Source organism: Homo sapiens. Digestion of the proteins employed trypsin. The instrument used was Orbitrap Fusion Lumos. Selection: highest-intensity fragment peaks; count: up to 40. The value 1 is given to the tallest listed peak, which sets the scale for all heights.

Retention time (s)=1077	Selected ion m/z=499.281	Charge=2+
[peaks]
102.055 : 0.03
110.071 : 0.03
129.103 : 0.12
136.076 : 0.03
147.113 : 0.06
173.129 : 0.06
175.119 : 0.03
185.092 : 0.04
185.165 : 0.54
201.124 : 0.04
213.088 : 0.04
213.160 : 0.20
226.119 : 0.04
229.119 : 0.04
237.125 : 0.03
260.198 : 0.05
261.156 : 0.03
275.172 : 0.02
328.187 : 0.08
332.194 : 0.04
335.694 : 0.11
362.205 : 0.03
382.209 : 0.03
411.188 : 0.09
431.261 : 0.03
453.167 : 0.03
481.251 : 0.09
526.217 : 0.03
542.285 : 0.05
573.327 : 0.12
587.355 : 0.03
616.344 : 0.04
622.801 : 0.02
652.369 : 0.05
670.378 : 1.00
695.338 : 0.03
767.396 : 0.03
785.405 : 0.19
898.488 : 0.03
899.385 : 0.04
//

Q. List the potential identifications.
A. VLDPPTDLK
Confidence: 0.99

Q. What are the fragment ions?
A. 147.11: y1 +K, 260.20: y2 +L, 573.33: y5 +PTD, 670.38: y6 +P, 335.69: y6^2, 785.41: y7 +D, 898.49: y8 +L, 213.16: b2 +VL, 328.19: b3 +D, 129.10: y1-H2O, 652.37: y6-H2O, 767.40: y7-H2O, 185.17: a2, 185.09: int DP-CO, 201.12: int LD-CO, 213.09: int DP, 229.12: int LD, 411.19: int DPPT

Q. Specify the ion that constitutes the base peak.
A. Peak at m/z 670.378, assigned y6: the last 6 residues (PPTDLK), charge 1+.

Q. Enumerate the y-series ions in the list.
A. y1, y2, y5, y6, y7 and y8.

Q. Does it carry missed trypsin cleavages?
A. No site was missed.

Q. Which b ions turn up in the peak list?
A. b2 and b3.